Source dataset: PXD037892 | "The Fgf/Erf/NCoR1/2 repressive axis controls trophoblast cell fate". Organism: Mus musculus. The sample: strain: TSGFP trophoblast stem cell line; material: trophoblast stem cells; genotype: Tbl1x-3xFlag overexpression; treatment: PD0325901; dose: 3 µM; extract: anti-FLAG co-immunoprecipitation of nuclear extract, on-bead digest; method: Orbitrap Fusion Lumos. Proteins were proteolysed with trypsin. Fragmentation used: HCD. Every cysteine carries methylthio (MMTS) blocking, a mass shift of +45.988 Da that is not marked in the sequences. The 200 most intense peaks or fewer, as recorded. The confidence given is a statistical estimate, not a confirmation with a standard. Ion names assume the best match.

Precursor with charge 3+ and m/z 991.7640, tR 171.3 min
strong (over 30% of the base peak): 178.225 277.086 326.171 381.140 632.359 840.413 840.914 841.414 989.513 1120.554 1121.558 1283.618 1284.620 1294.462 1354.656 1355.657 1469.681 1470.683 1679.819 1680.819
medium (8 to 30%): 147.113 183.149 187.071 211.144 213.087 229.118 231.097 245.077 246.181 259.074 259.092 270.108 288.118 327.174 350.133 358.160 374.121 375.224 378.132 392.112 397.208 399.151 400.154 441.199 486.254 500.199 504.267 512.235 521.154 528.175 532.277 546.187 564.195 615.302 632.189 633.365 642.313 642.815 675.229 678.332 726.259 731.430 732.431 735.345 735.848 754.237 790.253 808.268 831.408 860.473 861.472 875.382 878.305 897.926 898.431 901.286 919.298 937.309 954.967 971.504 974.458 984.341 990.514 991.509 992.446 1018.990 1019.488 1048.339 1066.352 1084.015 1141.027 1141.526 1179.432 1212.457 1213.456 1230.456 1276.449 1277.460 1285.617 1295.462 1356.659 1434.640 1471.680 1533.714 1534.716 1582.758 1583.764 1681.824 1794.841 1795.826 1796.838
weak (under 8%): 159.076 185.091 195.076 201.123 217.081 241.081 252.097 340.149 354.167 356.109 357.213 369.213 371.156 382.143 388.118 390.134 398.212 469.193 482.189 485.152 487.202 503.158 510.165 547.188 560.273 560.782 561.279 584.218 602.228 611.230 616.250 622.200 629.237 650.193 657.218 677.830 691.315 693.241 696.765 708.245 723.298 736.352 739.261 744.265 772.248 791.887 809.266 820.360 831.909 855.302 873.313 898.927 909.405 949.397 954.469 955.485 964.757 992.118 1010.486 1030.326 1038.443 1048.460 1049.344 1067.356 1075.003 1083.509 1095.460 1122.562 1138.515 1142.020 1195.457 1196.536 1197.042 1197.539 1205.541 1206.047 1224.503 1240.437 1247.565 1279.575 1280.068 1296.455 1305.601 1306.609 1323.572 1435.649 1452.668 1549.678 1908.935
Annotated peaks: y1 = 147.113; a2 = 159.076; int PL-CO = 183.149; int DP-CO = 185.091; b2 = 187.071; int LD-CO = 201.123; int PL = 211.144; int DP = 213.087; int ED-CO = 217.081; int LD = 229.118; int TE = 231.097; int EE-H2O = 241.081; int ED = 245.077; y2 = 246.181; int EM(ox)-H2O = 259.074; int EE = 259.092; b3-H2O = 270.108; int EM(ox) = 277.086; b3 = 288.118; int LDP = 326.171; int LDP isotope = 327.174; int ELD-H2O = 340.149; int DAY = 350.133; int EDE-H2O = 356.109; y3-H2O = 357.213; int ELD = 358.160; int EDE = 374.121; y3 = 375.224; int TEM(ox) = 378.132; int MEE = 390.134; int M(ox)ED = 392.112; int PLDA = 397.208; int PLDA isotope = 398.212; b4-H2O = 399.151; b4-H2O isotope = 400.154; int DPLD = 441.199; y4-H2O = 486.254; int DEEL = 487.202; b5-CH4SO = 500.199; int EDEE = 503.158; y4 = 504.267; int EM(ox)ED = 521.154; b5-H2O = 546.187; b5-H2O isotope = 547.188; int PLDAY = 560.273; y9++ = 560.782; y9++ isotope = 561.279; b5 = 564.195; b6-CH4SO = 629.237; y5 = 632.359; y5 isotope = 633.365; y10++ = 642.313; y10++ isotope = 642.815; b6-H2O = 675.229; y11++ = 677.830; int PLDAYM = 691.315; b6 = 693.241; y6 = 731.430; y6 isotope = 732.431; y12++ = 735.345; y12++ isotope = 735.848; y12++ 2nd isotope = 736.352; b7-CH4SO = 744.265; b7-H2O = 790.253; y13++ = 791.887; b7 = 808.268; b7 isotope = 809.266; y14-H2O++ = 831.408; y14-H2O++ isotope = 831.909; y14++ = 840.413; y14++ isotope = 840.914; y14++ 2nd isotope = 841.414; y7 = 860.473; y7 isotope = 861.472; b8-CH4SO = 873.313; y15++ = 897.926; y15++ isotope = 898.431; y15++ 2nd isotope = 898.927; b8-H2O = 919.298; b8 = 937.309; y16++ = 954.469; y8-H2O = 971.504; y8 = 989.513; y8 isotope = 990.514; y8 2nd isotope = 991.509; y17++ = 1018.990; y17++ isotope = 1019.488; b9-H2O = 1048.339; b9-H2O isotope = 1049.344; b9 = 1066.352; b9 isotope = 1067.356; y18-NH3++ = 1075.003; y18++ = 1083.509; y18++ isotope = 1084.015; y9 = 1120.554; y9 isotope = 1121.558; y9 2nd isotope = 1122.562; y19++ = 1141.027; y19++ isotope = 1141.526; y19++ 2nd isotope = 1142.020; b10 = 1179.432; y20-H2O++ = 1196.536; y20-H2O++ isotope = 1197.042; y20-H2O++ 2nd isotope = 1197.539; y20++ = 1205.541; y20++ isotope = 1206.047; b11-CH4SO = 1230.456; b11-H2O = 1276.449; b11-H2O isotope = 1277.460; y10 = 1283.618; y10 isotope = 1284.620; y10 2nd isotope = 1285.617; b11 = 1294.462; b11 isotope = 1295.462; b11 2nd isotope = 1296.455; y11 = 1354.656; y11 isotope = 1355.657; y11 2nd isotope = 1356.659; y12-NH3 = 1452.668; y12 = 1469.681; y12 isotope = 1470.683; y12 2nd isotope = 1471.680; y13 = 1582.758; y13 isotope = 1583.764; y14 = 1679.819; y14 isotope = 1680.819; y14 2nd isotope = 1681.824; y15 = 1794.841
Suggested sequence: EGTEM(ox)EDEELDPLDAYMEEVKEEVK
Confidence: firm
Mods: oxidation on M5
Chemical formula: C124H193N27O53S2
Precursor mass error: +0.8 ppm
Backbone bonds with an ion: 22 of 24
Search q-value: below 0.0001
Observed mass: 2972.270 Da
Stretches of unproven order: E1-G2, E4-M5